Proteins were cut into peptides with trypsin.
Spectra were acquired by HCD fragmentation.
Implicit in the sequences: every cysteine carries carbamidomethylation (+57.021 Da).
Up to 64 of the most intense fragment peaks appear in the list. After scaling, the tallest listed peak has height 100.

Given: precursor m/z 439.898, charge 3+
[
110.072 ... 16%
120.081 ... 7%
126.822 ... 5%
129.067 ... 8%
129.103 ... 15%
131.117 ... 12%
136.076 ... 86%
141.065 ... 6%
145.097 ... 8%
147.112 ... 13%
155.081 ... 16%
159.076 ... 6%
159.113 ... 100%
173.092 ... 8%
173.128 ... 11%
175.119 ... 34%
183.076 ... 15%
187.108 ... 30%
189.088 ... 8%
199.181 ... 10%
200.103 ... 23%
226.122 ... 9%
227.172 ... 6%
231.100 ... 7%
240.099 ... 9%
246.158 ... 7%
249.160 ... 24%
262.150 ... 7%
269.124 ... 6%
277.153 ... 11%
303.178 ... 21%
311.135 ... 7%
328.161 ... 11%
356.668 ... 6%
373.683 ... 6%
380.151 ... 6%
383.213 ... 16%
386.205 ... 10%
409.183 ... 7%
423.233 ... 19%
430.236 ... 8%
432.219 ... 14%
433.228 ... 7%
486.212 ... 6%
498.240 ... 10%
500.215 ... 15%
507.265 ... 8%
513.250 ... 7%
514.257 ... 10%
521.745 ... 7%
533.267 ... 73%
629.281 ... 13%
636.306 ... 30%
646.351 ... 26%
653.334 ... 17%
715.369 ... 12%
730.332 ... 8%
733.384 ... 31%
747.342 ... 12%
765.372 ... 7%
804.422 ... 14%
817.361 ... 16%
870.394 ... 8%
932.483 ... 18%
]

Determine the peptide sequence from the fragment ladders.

Precursor neutral mass is 1316.672 Da (m/z 439.898, charge state 3+).

Start at 19.018 (water plus a proton) and follow the y series from the C-terminus:
y1 175.119: +156.101 = R
y2 303.178: +128.059 = Q
y3 432.219: +129.041 = E
y4 533.267: +101.048 = T
y5 646.351: +113.084 = L/I
y6 733.384: +87.033 = S
y7 804.422: +71.038 = A
y8 932.483: +128.061 = Q
Final y -> MH+: 385.20 = an unread stretch

b ions, from the N-terminus, starting at a proton (1.007):
b2 187.108: +186.101 = maybe S + V; order not shown
b4 386.205: +199.097 = maybe A + Q; order not shown
b5 514.257: +128.052 = Q

Result: <186.101><199.097>QASLTEQR, incomplete where a mass is shown. Any L could be I.

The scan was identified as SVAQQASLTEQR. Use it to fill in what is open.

SV accounts for the 186.101 gap (calc. 186.100).
AQ accounts for the 199.097 gap (calc. 199.096).
Calculated mass 1316.668 Da; observed 1316.672 Da.

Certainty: 99%
Marked peaks: 175.12 y1 | 303.18 y2 | 432.22 y3 | 533.27 y4 | 646.35 y5 | 733.38 y6 | 804.42 y7 | 932.48 y8 | 187.11 b2 | 386.21 b4 | 514.26 b5 | 715.37 y6-H2O | 159.11 a2 | 328.16 internal AQQ